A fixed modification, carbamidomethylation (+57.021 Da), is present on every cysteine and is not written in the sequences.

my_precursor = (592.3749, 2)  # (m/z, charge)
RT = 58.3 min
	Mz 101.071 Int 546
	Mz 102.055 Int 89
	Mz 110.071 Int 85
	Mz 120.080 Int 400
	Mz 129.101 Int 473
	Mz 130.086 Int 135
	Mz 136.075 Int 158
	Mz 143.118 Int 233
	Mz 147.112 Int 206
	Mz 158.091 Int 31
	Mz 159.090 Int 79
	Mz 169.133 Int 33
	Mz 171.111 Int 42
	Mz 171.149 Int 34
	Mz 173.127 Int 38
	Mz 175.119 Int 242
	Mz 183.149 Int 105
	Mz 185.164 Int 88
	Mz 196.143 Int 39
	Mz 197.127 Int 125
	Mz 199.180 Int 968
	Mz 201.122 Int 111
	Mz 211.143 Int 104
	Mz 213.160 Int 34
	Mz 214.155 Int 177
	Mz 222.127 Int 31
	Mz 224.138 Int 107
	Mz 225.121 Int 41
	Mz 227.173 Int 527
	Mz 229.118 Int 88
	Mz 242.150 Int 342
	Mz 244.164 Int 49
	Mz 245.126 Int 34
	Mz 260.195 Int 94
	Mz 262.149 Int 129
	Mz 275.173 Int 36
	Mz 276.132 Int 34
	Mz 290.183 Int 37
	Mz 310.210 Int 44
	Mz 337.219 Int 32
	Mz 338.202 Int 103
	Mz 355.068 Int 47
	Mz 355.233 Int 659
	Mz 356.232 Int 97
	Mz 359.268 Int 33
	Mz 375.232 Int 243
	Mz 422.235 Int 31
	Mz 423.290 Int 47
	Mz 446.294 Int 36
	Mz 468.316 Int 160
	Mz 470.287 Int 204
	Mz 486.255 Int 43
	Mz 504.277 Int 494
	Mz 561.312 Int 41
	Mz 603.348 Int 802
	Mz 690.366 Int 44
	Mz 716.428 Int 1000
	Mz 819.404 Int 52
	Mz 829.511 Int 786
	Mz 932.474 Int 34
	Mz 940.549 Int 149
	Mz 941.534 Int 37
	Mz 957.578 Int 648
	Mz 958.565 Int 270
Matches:
  LLQLLVELSR (confidence 0.99)
Explained intensity: 71%
Backbone bonds with an ion: 8 of 9
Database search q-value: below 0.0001
Neutral mass: 1182.735 Da
What each peak is:
	Mz 101.071 Int 546 [immonium Q]
	Mz 102.055 Int 89 [immonium E]
	Mz 110.071 Int 85 [none]
	Mz 120.080 Int 400 [none]
	Mz 129.101 Int 473 [none]
	Mz 130.086 Int 135 [none]
	Mz 136.075 Int 158 [none]
	Mz 143.118 Int 233 [none]
	Mz 147.112 Int 206 [none]
	Mz 158.091 Int 31 [y_1-17]
	Mz 159.090 Int 79 [none]
	Mz 169.133 Int 33 [none]
	Mz 171.111 Int 42 [none]
	Mz 171.149 Int 34 [none]
	Mz 173.127 Int 38 [internal-LS-28]
	Mz 175.119 Int 242 [y_1]
	Mz 183.149 Int 105 [none]
	Mz 185.164 Int 88 [internal-LV-28]
	Mz 196.143 Int 39 [none]
	Mz 197.127 Int 125 [none]
	Mz 199.180 Int 968 [a_2]
	Mz 201.122 Int 111 [internal-LS]
	Mz 211.143 Int 104 [none]
	Mz 213.160 Int 34 [internal-LV]
	Mz 214.155 Int 177 [internal-LQ-28]
	Mz 222.127 Int 31 [none]
	Mz 224.138 Int 107 [none]
	Mz 225.121 Int 41 [none]
	Mz 227.173 Int 527 [b_2]
	Mz 229.118 Int 88 [internal-VE]
	Mz 242.150 Int 342 [internal-LQ]
	Mz 244.164 Int 49 [none]
	Mz 245.126 Int 34 [y_2-17]
	Mz 260.195 Int 94 [none]
	Mz 262.149 Int 129 [y_2]
	Mz 275.173 Int 36 [none]
	Mz 276.132 Int 34 [none]
	Mz 290.183 Int 37 [none]
	Mz 310.210 Int 44 [none]
	Mz 337.219 Int 32 [b_3-18]
	Mz 338.202 Int 103 [b_3-17]
	Mz 355.068 Int 47 [none]
	Mz 355.233 Int 659 [b_3]
	Mz 356.232 Int 97 [none]
	Mz 359.268 Int 33 [none]
	Mz 375.232 Int 243 [y_3]
	Mz 422.235 Int 31 [none]
	Mz 423.290 Int 47 [none]
	Mz 446.294 Int 36 [none]
	Mz 468.316 Int 160 [b_4]
	Mz 470.287 Int 204 [y_8-18(2+)]
	Mz 486.255 Int 43 [none]
	Mz 504.277 Int 494 [y_4]
	Mz 561.312 Int 41 [none]
	Mz 603.348 Int 802 [y_5]
	Mz 690.366 Int 44 [none]
	Mz 716.428 Int 1000 [y_6]
	Mz 819.404 Int 52 [none]
	Mz 829.511 Int 786 [y_7]
	Mz 932.474 Int 34 [none]
	Mz 940.549 Int 149 [y_8-17]
	Mz 941.534 Int 37 [none]
	Mz 957.578 Int 648 [y_8]
	Mz 958.565 Int 270 [none]

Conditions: The sample derives from Arabidopsis thaliana. Percoll-gradient nuclei isolation from seedlings; nuclear proteins stacked in SDS-PAGE gel, in-gel trypsin digestion; nanoAcquity nanoLC coupled to Q Exactive Plus, data-dependent acquisition, label-free XIC quantification (Proline). Digestion was done with trypsin. Measurements were performed with Q Exactive Plus as the instrument.